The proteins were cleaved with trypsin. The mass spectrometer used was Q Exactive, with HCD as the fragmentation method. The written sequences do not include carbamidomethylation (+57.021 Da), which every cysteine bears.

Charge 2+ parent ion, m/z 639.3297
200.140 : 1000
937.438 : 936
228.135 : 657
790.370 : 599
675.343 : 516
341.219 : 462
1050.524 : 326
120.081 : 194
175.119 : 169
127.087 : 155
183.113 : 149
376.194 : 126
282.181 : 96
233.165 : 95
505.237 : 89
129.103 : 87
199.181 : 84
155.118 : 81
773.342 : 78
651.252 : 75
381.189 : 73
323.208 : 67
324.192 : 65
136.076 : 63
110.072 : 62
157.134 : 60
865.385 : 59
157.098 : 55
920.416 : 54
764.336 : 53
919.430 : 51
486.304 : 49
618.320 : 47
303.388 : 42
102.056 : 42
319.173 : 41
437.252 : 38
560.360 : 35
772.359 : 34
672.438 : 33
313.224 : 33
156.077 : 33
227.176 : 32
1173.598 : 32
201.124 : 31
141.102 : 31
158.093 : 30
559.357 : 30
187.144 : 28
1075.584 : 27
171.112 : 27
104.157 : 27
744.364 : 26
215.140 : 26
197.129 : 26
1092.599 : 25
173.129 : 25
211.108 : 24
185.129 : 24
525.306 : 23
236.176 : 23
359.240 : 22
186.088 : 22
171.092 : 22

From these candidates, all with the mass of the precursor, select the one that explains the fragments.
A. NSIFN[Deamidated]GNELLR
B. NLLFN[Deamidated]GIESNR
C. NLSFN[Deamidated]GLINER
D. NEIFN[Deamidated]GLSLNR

B = NLLFN[Deamidated]GIESNR.

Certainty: near certain
Ions assigned: y1 +R (175.119); y3 +SN (376.194); y4 +E (505.237); y5 +I (618.320); y6 +G (675.343); y7 +N[Deamidated] (790.370); y8 +F (937.438); y9 +L (1050.524); b2 +NL (228.135); b3 +L (341.219); y1-NH3 (158.093); y7-H2O (772.359); y7-NH3 (773.342); y8-H2O (919.430); y8-NH3 (920.416); b2-NH3 (211.108); b3-H2O (323.208); b3-NH3 (324.192); a2 (200.140); a3 (313.224); GI internal (171.112); LL-CO internal (199.181); LL internal (227.176); imm(E) (102.056); imm(F) (120.081)